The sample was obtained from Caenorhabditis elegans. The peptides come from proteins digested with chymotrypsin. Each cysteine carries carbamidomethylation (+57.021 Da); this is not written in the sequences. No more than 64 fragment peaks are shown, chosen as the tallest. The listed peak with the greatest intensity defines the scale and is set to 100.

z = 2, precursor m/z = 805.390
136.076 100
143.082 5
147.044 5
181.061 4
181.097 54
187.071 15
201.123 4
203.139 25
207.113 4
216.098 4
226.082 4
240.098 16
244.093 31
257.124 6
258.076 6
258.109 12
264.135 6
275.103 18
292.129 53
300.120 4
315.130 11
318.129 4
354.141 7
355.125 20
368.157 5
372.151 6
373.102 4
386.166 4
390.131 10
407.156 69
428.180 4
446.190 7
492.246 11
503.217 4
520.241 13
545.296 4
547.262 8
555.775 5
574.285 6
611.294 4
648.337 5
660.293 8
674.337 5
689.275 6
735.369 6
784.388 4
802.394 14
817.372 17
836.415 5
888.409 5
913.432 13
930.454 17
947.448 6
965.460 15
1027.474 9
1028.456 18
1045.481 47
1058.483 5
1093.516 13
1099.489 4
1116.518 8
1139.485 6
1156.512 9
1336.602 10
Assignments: 203.14 y2, 292.13 b2, 407.16 b3, 520.24 b4, 648.34 b5, 735.37 b6, 836.42 b7, 965.46 b8, 1093.52 b9, 547.26 b9^2, 611.29 b10^2, 1336.60 b11, 275.10 b2-NH3, 390.13 b3-NH3, 503.22 b4-NH3, 947.45 b8-H2O, 660.29 b11-NH3^2, 264.14 a2, 492.25 a4, 143.08 internal AA, 187.07 internal DA, 216.10 internal QD-CO, 240.10 internal EQ-H2O, 244.09 internal QD, 257.12 internal QQ, 258.11 internal EQ, 300.12 internal STE-H2O, 315.13 internal QDA, 318.13 internal STE, 368.16 internal EQQ-H2O, 372.15 internal QQD, 386.17 internal EQQ, 446.19 internal STEQ, 136.08 Imm-Y
Best hit: YQDLKSTEQQDAAL (prob. 99%)
Modified residues: none
Formula: C68H108N18O27
Matched intensity: 62%
Bonds covered: 11 of 13
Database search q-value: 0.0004
From protein: J domain-containing protein (dnj-30, Q95Y44)
Neutral mass: 1608.765 Da
Residues the ladder does not order: Y1-Q2, A13-L14